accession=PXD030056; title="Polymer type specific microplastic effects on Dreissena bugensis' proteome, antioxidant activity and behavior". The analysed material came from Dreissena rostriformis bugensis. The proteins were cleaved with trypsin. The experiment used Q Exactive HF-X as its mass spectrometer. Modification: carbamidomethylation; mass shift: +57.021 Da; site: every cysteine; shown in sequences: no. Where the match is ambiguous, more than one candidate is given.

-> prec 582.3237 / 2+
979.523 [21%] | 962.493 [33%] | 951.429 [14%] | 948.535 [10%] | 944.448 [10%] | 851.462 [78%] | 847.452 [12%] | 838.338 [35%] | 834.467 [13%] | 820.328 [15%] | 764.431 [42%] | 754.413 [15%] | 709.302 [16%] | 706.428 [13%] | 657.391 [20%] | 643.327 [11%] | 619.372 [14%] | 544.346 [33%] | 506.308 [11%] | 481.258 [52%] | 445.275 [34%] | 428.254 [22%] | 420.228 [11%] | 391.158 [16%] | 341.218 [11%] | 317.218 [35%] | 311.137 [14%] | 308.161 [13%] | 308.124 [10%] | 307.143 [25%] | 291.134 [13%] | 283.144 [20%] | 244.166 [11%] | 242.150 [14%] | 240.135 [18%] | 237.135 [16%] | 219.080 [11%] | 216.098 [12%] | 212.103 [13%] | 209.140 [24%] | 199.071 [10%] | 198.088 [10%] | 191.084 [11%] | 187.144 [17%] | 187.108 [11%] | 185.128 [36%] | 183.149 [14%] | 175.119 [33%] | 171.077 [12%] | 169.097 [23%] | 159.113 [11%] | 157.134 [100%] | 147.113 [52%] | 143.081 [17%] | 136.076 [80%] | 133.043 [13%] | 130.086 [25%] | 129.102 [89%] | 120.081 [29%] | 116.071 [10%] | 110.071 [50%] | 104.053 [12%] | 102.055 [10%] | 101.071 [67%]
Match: ALQSGYVQGLK
Reliability: 99%
Modified residues: none; Formula: C52H86N14O16; Monoisotopic mass: 1162.6346 Da; Precursor mass error: -1.5 ppm; Explained intensity: 54%; Bonds covered: 7 of 10; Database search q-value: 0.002; Specificity: one end was not made by the enzyme; Residues the ladder does not order: A1-L2, G5-Y6, G9-L10
Explained peaks:
Q immonium	101.071
y1-18	129.102
y1-17	130.086
Y immonium	136.076
y1	147.113
a2	157.134
b2	185.128
int QS-18	198.088
int QS	216.098
int LQ	242.150
int SGY	308.124
y3	317.218
y4-17	428.254
y4	445.275
y9-18^2+	481.258
y5	544.346
y7	764.431
y8	851.462
y9-17	962.493
y9	979.523